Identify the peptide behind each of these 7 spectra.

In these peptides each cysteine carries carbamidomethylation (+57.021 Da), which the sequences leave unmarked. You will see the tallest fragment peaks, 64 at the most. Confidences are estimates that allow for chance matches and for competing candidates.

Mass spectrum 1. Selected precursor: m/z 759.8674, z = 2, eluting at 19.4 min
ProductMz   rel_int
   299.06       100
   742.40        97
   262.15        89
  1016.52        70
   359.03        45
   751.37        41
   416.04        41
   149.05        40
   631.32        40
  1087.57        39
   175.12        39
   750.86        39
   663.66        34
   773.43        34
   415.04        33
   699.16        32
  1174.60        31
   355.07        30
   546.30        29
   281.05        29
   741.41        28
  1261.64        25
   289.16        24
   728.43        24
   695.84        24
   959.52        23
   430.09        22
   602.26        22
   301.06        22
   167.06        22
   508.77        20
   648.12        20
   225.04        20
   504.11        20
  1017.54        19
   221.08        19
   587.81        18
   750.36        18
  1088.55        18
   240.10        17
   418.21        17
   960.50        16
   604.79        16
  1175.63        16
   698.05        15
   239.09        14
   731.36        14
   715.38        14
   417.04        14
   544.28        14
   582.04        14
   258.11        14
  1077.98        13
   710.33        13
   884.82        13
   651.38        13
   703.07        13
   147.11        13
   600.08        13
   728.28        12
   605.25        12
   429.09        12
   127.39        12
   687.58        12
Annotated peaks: 175.12 y1 +R; 289.16 y2 +N; 418.21 y3 +E; 546.30 y4 +K; 773.43 y6 +NI; 959.52 y7 +W; 1016.52 y8 +G; 508.77 y8^2+; 1087.57 y9 +A; 544.28 y9^2+; 1174.60 y10 +S; 587.81 y10^2+; 1261.64 y11 +S; 631.32 y11^2+; 695.84 y12^2+ +E; 731.36 y13^2+ +A; 258.11 b3 +GAE; 240.10 b3-H2O; 750.86 parent-H2O^2+; 751.37 parent-NH3^2+
Proposed peptide: GAESSAGWNIKENR, 0.99
PTMs: none
Stretches of unproven order: N9-I10

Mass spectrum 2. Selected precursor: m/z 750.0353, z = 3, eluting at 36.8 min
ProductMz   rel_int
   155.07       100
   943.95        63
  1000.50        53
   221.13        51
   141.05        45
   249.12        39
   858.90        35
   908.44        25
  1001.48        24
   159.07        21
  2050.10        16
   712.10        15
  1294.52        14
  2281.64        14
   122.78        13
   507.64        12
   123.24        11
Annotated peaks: 1000.50 y8; 858.90 y14^2+; 908.44 y15^2+ +V; 943.95 y16^2+ +A; 249.12 b2 +TF; 221.13 a2
Proposed peptide: TFIAVCGDRLDEHGQNFIR, 0.90
PTMs: only the fixed ones
Stretches of unproven order: T1-F2, C6-D11, E12-R19

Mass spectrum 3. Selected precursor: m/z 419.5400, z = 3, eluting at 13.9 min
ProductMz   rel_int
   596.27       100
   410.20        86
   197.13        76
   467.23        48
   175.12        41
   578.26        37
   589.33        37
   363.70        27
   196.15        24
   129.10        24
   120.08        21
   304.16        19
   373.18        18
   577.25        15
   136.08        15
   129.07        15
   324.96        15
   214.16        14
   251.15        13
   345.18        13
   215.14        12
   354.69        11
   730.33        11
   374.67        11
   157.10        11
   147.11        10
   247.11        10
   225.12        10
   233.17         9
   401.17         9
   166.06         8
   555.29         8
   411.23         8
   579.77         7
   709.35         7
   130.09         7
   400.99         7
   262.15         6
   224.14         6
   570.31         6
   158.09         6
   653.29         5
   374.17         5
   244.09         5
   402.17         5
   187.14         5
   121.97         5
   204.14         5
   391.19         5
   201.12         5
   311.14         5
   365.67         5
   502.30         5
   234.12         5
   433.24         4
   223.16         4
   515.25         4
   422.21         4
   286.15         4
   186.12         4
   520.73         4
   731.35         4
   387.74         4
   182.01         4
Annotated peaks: 147.11 y1 +K; 204.14 y2 +G; 433.24 y5 +GAT; 570.31 y6 +H; 730.33 y7 +C; 365.67 y7^2+; 422.21 y8^2+ +L; 515.25 y10^2+ +DA; 157.10 b2 +VG; 130.09 y1-NH3; 186.12 y2-H2O; 129.10 a2
Proposed peptide: VGADALCHGATGK, 0.90
PTMs: only the fixed ones
Stretches of unproven order: V1-G2, D4-A5, G9-T11

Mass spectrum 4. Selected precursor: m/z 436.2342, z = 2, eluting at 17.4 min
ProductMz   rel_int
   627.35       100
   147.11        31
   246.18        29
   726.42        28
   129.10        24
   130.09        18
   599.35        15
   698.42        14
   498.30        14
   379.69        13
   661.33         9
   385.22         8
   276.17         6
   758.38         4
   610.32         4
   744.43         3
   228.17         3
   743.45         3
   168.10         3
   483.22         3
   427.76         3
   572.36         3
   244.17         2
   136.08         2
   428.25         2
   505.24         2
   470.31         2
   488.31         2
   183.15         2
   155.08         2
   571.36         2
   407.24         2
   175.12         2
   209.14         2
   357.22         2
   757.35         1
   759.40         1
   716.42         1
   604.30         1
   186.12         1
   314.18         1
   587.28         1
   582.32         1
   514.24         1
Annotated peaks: 175.12 y1 +R; 276.17 y2 +T; 505.24 y4 +ND; 604.30 y5 +V; 661.33 y6 +G; 758.38 y7 +P; 379.69 y7^2+; 587.28 y5-NH3; 183.15 a2
Proposed peptide: LPGVNDTR, 0.90
PTMs: none
Stretches of unproven order: N5-D6

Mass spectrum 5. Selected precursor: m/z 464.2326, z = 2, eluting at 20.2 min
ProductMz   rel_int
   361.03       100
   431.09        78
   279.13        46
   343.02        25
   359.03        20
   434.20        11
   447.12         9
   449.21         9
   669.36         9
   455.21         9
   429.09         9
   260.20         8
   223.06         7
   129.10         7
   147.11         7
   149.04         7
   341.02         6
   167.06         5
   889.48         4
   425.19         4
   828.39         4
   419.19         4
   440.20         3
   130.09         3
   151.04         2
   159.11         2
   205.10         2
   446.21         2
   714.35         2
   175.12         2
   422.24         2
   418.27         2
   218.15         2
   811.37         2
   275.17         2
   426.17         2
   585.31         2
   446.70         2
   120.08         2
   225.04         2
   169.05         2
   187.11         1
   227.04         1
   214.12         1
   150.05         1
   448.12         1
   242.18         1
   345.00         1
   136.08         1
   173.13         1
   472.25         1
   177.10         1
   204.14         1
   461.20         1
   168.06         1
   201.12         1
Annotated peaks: 147.11 y1 +K; 204.14 y2 +G; 275.17 y3 +A; 422.24 y4 +F; 585.31 y5 +Y; 714.35 y6 +E; 828.39 y7 +N; 214.12 b2 +VN; 129.10 y1-H2O; 130.09 y1-NH3; 187.11 y2-NH3; 811.37 y7-NH3; 120.08 immonium F; 136.08 immonium Y
Proposed peptide: VNEYFAGK, 0.90
PTMs: none
Stretches of unproven order: none

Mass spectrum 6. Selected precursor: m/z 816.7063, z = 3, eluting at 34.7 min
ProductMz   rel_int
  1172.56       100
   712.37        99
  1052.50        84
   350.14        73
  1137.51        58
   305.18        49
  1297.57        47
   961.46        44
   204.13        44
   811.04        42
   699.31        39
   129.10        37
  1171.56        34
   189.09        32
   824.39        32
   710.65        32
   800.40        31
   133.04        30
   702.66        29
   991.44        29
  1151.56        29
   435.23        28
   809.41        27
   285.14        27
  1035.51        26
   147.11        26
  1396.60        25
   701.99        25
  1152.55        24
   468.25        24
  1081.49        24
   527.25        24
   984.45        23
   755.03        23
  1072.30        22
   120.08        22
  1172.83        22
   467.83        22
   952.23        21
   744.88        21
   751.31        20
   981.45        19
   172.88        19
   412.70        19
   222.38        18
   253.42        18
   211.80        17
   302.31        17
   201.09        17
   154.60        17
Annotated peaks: 147.11 y1 +K; 204.13 y2 +G; 305.18 y3 +T; 468.25 y4 +Y; 712.37 y6 +PF; 1137.51 y10; 1297.57 y11 +C; 1396.60 y12 +V; 189.09 b2 +ST; 824.39 b8; 412.70 b8^2+; 1052.50 b10 +LD; 1151.56 b11 +V; 129.10 y1-H2O; 991.44 y8-H2O; 811.04 parent-NH3^3+; 120.08 immonium F; 133.04 immonium C(cam)
Proposed peptide: STVGHDLNLDVCGACHPFYTGK, 0.90
PTMs: only the fixed ones
Stretches of unproven order: S1-T2, V3-N8, L9-D10, G13-H16, P17-F18

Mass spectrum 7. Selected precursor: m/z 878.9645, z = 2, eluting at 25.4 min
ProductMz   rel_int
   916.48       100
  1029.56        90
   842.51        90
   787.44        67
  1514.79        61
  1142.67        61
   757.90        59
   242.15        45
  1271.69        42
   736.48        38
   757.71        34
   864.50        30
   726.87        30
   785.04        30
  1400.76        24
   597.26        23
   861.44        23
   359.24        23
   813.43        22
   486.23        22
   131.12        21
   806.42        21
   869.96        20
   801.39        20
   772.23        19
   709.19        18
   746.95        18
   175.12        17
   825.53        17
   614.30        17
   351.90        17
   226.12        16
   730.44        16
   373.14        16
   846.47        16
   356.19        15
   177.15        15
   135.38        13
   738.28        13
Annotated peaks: 175.12 y1 +R; 359.24 y3 +AL; 787.44 y7; 916.48 y8 +E; 1029.56 y9 +I; 1142.67 y10 +L; 1271.69 y11 +E; 1514.79 y13 +NE; 757.90 y13^2+; 242.15 b2 +LQ; 356.19 b3 +N; 869.96 parent-NH3^2+; 373.14 int(NEE)
Proposed peptide: LQNEELIEGKQDALR as its M+1 isotope, 0.90
PTMs: none
Stretches of unproven order: L1-Q2, G9-D12, A13-L14

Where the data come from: The proteins underwent trypsin digestion. Instrument: LTQ Orbitrap Elite, HCD.